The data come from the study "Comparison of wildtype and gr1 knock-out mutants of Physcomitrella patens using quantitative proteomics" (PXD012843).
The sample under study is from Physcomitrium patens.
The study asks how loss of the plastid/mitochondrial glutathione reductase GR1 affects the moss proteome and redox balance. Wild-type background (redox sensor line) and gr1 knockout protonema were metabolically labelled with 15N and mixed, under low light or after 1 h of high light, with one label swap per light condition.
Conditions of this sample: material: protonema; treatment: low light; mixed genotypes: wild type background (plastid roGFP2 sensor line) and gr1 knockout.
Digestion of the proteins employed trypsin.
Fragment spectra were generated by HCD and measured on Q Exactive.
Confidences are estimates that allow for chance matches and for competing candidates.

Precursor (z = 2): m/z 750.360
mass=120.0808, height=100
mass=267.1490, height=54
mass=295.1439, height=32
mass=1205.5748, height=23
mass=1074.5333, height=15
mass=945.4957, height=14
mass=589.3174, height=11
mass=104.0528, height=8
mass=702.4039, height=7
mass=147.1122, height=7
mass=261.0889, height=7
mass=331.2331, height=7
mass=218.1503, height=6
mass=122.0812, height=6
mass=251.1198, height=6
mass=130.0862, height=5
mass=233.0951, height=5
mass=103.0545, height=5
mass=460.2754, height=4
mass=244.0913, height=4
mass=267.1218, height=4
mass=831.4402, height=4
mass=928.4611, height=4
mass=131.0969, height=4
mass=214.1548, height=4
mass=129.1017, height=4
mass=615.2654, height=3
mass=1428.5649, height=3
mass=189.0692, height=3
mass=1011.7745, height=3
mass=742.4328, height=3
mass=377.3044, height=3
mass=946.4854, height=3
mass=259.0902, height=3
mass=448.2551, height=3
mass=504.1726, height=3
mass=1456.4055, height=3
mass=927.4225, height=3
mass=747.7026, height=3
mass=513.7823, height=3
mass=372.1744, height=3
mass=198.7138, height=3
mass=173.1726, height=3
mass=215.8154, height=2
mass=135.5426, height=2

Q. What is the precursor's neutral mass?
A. From (m/z − 1.00728) × 2 we get 1498.705 Da.

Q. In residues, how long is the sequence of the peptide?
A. Peptide length = 12 residues.

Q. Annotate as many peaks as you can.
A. {"M immonium": 104.0528, "F immonium": 120.0808, "y_1-18": 129.1017, "y_1-17": 130.0862, "y_1": 147.1122, "y_2": 218.1503, "internal ME-28": 233.0951, "internal EN": 244.0913, "internal EE": 259.0902, "internal ME": 261.0889, "a_2": 267.1490, "b_2": 295.1439, "y_3": 331.2331, "internal EIE": 372.1744, "y_4": 460.2754, "internal MENE": 504.1726, "y_5": 589.3174, "y_6": 702.4039, "y_7": 831.4402, "y_8-17": 928.4611, "y_8": 945.4957, "y_9": 1074.5333, "y_10": 1205.5748}

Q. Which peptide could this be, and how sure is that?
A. FFMENEIEELAK [high, 99%]

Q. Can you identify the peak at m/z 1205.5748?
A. m/z 1205.5748 is assigned as y_10, that is, the last 10 residues (MENEIEELAK), charge 1+.